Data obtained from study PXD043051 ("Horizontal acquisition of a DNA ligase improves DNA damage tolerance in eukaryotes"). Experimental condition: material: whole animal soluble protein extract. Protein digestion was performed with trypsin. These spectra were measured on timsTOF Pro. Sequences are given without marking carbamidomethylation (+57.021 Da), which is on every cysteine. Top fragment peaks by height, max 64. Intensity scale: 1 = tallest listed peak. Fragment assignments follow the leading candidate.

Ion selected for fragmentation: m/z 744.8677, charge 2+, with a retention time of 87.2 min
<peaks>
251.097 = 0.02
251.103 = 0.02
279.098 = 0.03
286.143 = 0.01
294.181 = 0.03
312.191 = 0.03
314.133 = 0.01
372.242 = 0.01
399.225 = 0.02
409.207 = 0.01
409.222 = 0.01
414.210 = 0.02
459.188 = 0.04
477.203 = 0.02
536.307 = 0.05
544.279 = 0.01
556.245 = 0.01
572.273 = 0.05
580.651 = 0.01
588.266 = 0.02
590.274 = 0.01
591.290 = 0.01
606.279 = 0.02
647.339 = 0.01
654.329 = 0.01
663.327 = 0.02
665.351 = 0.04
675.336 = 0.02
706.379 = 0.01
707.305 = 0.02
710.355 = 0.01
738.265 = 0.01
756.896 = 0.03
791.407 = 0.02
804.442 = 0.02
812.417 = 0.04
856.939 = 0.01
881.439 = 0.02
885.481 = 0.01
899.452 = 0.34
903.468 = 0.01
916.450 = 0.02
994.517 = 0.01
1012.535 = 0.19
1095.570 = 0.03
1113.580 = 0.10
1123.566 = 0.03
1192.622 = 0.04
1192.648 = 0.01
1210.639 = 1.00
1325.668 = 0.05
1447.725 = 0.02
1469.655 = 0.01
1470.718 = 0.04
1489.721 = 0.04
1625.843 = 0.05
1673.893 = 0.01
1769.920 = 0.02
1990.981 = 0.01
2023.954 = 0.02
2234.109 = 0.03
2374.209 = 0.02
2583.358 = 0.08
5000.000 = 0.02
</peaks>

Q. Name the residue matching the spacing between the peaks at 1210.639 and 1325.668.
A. The gap amounts to 115.029; the matching residue is aspartate (D) at residue mass 115.027.

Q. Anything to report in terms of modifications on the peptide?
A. Negative.

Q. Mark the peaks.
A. y2 +FK 294.181; y4 +EL 536.307; y5 +E 665.351; y6 +F 812.417; y7 +S 899.452; y8 +I 1012.535; y9 +T 1113.580; y10 +P 1210.639; y11 +D 1325.668; y11^2 663.327; b2 +YD 279.098; b4 +PT 477.203; b5 +I 590.274; y5-18 647.339; y7-18 881.439; y8-18 994.517; y9-18 1095.570; y10-18 1192.622; y11-18^2 654.329; b4-18 459.188; b5-18 572.273; a2 251.103; int PTI 312.191; int DPT 314.133; int PTIS 399.225; int PTISFE 675.336

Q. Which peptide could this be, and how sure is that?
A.
1. YDPTISFEELFK (99%)

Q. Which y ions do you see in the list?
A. y2, y4, y5, y6, y7, y8, y9, y10 and y11.